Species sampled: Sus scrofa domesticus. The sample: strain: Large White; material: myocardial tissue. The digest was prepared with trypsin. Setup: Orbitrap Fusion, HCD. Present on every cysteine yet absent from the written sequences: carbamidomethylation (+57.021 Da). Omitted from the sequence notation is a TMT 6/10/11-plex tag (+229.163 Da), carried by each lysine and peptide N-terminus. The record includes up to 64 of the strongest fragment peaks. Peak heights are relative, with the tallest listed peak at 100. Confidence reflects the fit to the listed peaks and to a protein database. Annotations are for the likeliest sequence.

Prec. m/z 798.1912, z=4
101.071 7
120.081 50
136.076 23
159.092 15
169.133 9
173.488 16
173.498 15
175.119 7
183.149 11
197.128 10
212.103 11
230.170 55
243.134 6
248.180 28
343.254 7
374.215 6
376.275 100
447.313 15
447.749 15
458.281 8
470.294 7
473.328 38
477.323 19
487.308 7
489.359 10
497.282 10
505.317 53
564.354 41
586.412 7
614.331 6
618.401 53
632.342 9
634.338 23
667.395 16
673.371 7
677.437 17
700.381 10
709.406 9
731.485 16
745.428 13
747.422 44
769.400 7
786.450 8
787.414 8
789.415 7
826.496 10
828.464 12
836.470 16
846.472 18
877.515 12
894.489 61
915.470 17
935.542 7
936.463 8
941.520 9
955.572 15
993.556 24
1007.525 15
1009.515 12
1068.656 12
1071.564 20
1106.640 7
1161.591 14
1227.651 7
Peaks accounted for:
Q immonium: 101.071
intact tag: 230.170
b1: 343.254
y1: 376.275
b2: 458.281
y2-H2O: 487.308
y2: 505.317
y3: 618.401
b4: 700.381
b5-H2O: 769.400
b5: 787.414
y5: 836.470
b6: 915.470
y6: 935.542
b13++: 941.520
b15++: 1071.564
Candidate peptides:
  IDNQSQPLGNKVEMEIVSMLEK: secure, 99%
Modifications: only the fixed ones; Formula: C130[13C]12H240N31[15N]3O43S2; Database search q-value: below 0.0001; Measured neutral mass: 3188.736 Da